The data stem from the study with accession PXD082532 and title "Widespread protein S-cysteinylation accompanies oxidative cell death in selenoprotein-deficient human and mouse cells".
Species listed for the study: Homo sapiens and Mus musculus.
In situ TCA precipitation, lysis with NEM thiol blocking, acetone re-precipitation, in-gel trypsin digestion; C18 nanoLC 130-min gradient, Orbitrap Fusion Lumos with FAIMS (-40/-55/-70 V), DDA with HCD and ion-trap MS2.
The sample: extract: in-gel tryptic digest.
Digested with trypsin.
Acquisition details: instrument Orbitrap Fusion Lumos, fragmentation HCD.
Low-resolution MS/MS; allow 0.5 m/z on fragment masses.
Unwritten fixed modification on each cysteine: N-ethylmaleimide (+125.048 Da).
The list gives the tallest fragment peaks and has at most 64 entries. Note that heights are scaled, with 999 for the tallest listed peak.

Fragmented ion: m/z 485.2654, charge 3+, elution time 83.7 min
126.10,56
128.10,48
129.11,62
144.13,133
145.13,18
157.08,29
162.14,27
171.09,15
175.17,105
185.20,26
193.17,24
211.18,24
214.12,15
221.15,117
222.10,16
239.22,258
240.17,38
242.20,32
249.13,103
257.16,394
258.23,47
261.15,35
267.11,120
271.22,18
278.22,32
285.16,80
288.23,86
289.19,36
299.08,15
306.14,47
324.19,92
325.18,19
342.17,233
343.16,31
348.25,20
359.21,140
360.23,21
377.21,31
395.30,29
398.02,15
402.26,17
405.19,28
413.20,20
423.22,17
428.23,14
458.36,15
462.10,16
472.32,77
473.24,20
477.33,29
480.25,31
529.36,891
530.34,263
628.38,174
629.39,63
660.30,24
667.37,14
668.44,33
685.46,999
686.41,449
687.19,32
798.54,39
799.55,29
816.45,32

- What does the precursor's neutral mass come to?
  1452.774 Da; that is (m/z − 1.00728) times 3.

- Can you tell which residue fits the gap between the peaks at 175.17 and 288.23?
  For a gap of 113.06, the match is leucine or isoleucine (L/I), with residue mass 113.08.

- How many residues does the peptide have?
  It contains 12 residues.

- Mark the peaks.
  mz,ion
175.17,y1 +R
288.23,y2 +L
267.11,y4(2+) +ED
660.30,y5 +Q
816.45,y7 +GV
477.33,y8(2+) +H
126.10,b1 +[Delta:H(2)C(2)]-V
157.08,y1-H2O
261.15,a2

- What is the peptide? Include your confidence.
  {"[Delta:H(2)C(2)]-VYIVHGVQEDLR": "good"}

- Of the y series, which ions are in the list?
  y1, y2, y4, y5, y7 and y8.